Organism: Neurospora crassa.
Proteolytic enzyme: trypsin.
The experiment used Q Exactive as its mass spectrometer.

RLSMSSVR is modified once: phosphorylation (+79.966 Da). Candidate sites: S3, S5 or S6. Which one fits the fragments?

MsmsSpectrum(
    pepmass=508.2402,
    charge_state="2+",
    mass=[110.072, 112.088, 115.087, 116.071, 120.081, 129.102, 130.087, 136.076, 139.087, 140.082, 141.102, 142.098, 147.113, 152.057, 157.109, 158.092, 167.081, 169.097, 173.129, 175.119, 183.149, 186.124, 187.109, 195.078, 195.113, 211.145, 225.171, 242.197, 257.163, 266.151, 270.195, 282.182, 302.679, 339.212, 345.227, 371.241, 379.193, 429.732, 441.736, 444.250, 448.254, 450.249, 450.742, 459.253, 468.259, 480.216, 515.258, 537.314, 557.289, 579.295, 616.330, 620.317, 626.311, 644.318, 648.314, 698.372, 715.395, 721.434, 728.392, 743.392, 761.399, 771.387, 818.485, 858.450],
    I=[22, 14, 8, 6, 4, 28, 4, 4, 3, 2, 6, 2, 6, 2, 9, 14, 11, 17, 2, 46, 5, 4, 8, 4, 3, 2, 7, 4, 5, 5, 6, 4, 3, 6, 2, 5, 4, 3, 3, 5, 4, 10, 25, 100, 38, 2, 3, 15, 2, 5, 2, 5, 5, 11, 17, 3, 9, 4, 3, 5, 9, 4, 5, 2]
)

y(4) at 448.254 and y(5) at 579.295 can be matched with the modification on S3, but not with it on S5. Putting the modification on S3 matches y(4) at 448.254 and y(5) at 579.295; putting it on S6 does not. The modified site is S3, giving RLS(+79.97)MSSVR.

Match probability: 99%
Interpreted peaks: 175.119 is y(1) | 448.254 is y(4) | 579.295 is y(5) | 270.195 is b(2) | 157.109 is y(1)-H2O | 158.092 is y(1)-NH3 | 257.163 is y(2)-NH3 | 648.314 is y(6)-H3PO4 | 761.399 is y(7)-H3PO4 | 339.212 is b(3)-H3PO4 | 557.289 is b(5)-H3PO4 | 644.318 is b(6)-H3PO4 | 743.392 is b(7)-H3PO4 | 242.197 is a(2) | 459.253 is precursor-H3PO4^2 | 112.088 is Imm-R-NH3